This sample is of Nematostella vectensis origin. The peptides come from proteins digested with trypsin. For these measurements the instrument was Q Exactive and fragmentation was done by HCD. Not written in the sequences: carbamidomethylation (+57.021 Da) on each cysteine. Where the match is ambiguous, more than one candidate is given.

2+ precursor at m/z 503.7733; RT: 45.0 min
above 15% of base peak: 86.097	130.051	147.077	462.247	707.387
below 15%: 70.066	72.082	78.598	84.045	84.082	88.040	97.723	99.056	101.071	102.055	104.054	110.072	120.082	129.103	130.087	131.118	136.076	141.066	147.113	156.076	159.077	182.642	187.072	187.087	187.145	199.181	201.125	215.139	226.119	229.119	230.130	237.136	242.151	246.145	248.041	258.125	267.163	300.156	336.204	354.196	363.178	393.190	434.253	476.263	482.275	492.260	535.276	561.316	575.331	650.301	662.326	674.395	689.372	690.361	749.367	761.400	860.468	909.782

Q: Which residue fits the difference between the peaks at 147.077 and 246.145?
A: The spacing comes out at 99.068. That corresponds to valine (V), residue mass 99.068.

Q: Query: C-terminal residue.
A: Q, that is, glutamine.

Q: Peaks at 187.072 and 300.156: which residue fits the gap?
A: The residue mass of leucine or isoleucine (L/I) is 113.084, which matches the gap of 113.084.

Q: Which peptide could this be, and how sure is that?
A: ADLPQHVVQ [confident, 99%]

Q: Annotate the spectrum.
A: 147.077 is y1 +Q | 246.145 is y2 +V | 482.275 is y4 +HV | 707.387 is y6 +PQ | 354.196 is y6++ | 187.072 is b2 +AD | 300.156 is b3 +L | 662.326 is b6 +PQH | 761.400 is b7 +V | 860.468 is b8 +V | 130.051 is y1-NH3 | 229.119 is y2-NH3 | 690.361 is y6-NH3 | 159.077 is a2 | 226.119 is int PQ | 237.136 is int HV | 336.204 is int HVV | 363.178 is int PQH | 462.247 is int PQHV | 476.263 is int LPQH | 561.316 is int PQHVV | 70.066 is Imm-P | 72.082 is Imm-V | 84.045 is Imm-Q-NH3 | 86.097 is Imm-L/I | 88.040 is Imm-D | 101.071 is Imm-Q | 110.072 is Imm-H

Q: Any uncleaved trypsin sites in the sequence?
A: None present.

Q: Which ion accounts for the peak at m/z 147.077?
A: The peak at m/z 147.077 belongs to y1, i.e. the last residue (Q), charge 1+.

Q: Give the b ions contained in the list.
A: b2, b3, b6, b7 and b8.

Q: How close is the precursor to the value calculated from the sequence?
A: The mass error is +7.6 ppm, as the calculated m/z is 503.7694.